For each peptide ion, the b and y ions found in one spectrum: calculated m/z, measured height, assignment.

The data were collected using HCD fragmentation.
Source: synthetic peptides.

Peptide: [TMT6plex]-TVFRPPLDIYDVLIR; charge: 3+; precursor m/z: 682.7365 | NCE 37
1. 175.119:37 <y1>
2. 288.203:3 <y2>
3. 331.218:6 <b1>
4. 367.232:15 <b4^2>
5. 401.287:3 <y3>
6. 430.286:16 <b2>
7. 500.355:51 <y4>
8. 520.826:3 <b7^2>
9. 577.355:8 <b3>
10. 578.340:74 <b8^2>
11. 608.850:2 <y10^2>
12. 615.382:6 <y5>
13. 634.882:8 <b9^2>
14. 657.377:13 <y11^2>
15. 716.414:31 <b10^2>
16. 733.456:3 <b4>
17. 735.427:1 <y12^2>
18. 773.927:100 <b11^2>
19. 778.446:11 <y6>
20. 808.962:2 <y13^2>
21. 823.461:32 <b12^2>
22. 858.496:5 <y14^2>
23. 880.003:17 <b13^2>
24. 891.530:36 <y7>
25. 936.545:4 <b14^2>
26. 1006.557:13 <y8>
27. 1119.641:3 <y9>
28. 1155.672:1 <b8>
29. 1216.694:7 <y10>
30. 1313.746:13 <y11>
31. 1546.847:2 <b11>

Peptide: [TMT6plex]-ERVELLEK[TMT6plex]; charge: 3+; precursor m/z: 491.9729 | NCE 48
1. 258.161:87 <b2^2>
2. 307.695:11 <b3^2>
3. 359.213:68 <b1>
4. 372.216:100 <b4^2>
5. 376.276:68 <y1>
6. 428.758:11 <b5^2>
7. 485.300:6 <b6^2>
8. 505.318:66 <y2>
9. 515.314:21 <b2>
10. 549.821:2 <b7^2>
11. 614.382:6 <b3>
12. 618.402:23 <y3>
13. 731.486:6 <y4>
14. 743.425:30 <b4>
15. 856.509:8 <b5>
16. 860.529:2 <y5>
17. 969.593:2 <b6>

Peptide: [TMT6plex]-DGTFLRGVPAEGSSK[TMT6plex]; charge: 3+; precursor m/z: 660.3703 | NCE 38
1. 345.197:82 <b1>
2. 376.276:67 <y1>
3. 402.219:13 <b2>
4. 452.750:17 <y7^2>
5. 460.264:34 <b6^2>
6. 463.308:37 <y2>
7. 488.774:22 <b7^2>
8. 503.266:49 <b3>
9. 538.309:12 <b8^2>
10. 550.340:25 <y3>
11. 586.835:6 <b9^2>
12. 607.361:81 <y4>
13. 608.846:10 <y10^2>
14. 622.353:35 <b10^2>
15. 650.335:94 <b4>
16. 665.388:4 <y11^2>
17. 686.875:20 <b11^2>
18. 715.385:5 <b12^2>
19. 736.404:42 <y5>
20. 738.922:7 <y12^2>
21. 763.419:30 <b5>
22. 807.441:32 <y6>
23. 817.957:45 <y14^2>
24. 904.494:100 <y7>
25. 976.541:5 <b7>
26. 1060.584:17 <y9>
27. 1075.610:6 <b8>

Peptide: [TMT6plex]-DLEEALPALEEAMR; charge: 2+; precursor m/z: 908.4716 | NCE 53
1. 175.119:37 <y1>
2. 306.159:4 <y2>
3. 345.197:100 <b1>
4. 377.197:11 <y3>
5. 458.281:24 <b2>
6. 506.239:6 <y4>
7. 587.324:44 <b3>
8. 716.366:47 <b4>
9. 787.404:25 <b5>
10. 900.488:7 <b6>
11. 916.456:2 <y8>

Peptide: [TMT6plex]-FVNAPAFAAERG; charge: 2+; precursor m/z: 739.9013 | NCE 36
1. 232.140:33 <y2>
2. 361.183:5 <y3>
3. 377.239:100 <b1>
4. 432.220:9 <y4>
5. 476.307:45 <b2>
6. 503.257:9 <y5>
7. 590.350:68 <b3>
8. 650.326:9 <y6>
9. 661.387:72 <b4>
10. 702.385:22 <b11^2>
11. 721.363:4 <y7>
12. 758.440:3 <b5>
13. 818.416:65 <y8>
14. 829.477:47 <b6>
15. 889.453:24 <y9>
16. 976.545:15 <b7>
17. 1003.496:49 <y10>
18. 1047.583:13 <b8>
19. 1102.564:47 <y11>
20. 1118.620:7 <b9>
21. 1247.662:7 <b10>

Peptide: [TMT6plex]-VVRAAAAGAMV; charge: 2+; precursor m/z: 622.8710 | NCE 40
1. 118.086:11 <y1>
2. 249.127:38 <y2>
3. 329.239:17 <b1>
4. 363.745:6 <b5^2>
5. 399.263:9 <b6^2>
6. 428.307:10 <b2>
7. 434.782:18 <b7^2>
8. 463.293:96 <b8^2>
9. 498.811:100 <b9^2>
10. 564.331:41 <b10^2>
11. 584.408:7 <b3>
12. 726.482:2 <b5>
13. 797.519:6 <b6>
14. 817.435:6 <y9>
15. 868.557:6 <b7>
16. 916.503:15 <y10>
17. 925.578:32 <b8>
18. 996.615:39 <b9>
19. 1127.656:4 <b10>

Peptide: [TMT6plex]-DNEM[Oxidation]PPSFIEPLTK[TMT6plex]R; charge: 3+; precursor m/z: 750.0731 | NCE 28
1. 175.119:12 <y1>
2. 345.197:12 <b1>
3. 422.284:100 <y5^2>
4. 588.283:19 <b3>
5. 708.924:6 <y10^2>
6. 735.318:38 <b4>
7. 757.451:50 <y11^2>
8. 843.561:25 <y5>
9. 972.604:6 <y6>

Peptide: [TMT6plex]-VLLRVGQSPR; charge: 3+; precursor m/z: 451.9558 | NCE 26
1. 175.119:32 <y1>
2. 272.172:15 <y2>
3. 322.180:12 <y6^2>
4. 329.239:26 <b1>
5. 356.258:63 <b4^2>
6. 359.204:24 <y3>
7. 400.230:7 <y7^2>
8. 434.303:6 <b6^2>
9. 442.323:31 <b2>
10. 456.772:5 <y8^2>
11. 487.262:16 <y4>
12. 498.332:26 <b7^2>
13. 513.314:27 <y9^2>
14. 541.848:100 <b8^2>
15. 544.284:87 <y5>
16. 555.407:25 <b3>
17. 590.374:20 <b9^2>
18. 643.352:54 <y6>

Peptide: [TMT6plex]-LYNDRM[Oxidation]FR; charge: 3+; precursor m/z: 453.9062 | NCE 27
1. 313.166:100 <y4^2>
2. 343.254:33 <b1>
3. 446.248:33 <b5^2>
4. 735.387:67 <b4>

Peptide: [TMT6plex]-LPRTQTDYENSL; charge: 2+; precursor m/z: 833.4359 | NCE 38
1. 132.102:7 <y1>
2. 219.134:15 <y2>
3. 333.177:3 <y3>
4. 343.254:38 <b1>
5. 463.785:3 <b6^2>
6. 521.298:100 <b7^2>
7. 596.408:2 <b3>
8. 602.830:12 <b8^2>
9. 667.351:30 <b9^2>
10. 697.456:1 <b4>
11. 724.373:26 <b10^2>
12. 767.889:9 <b11^2>
13. 1041.589:17 <b7>
14. 1204.652:3 <b8>
15. 1323.618:11 <y11>
16. 1333.695:5 <b9>
17. 1447.738:3 <b10>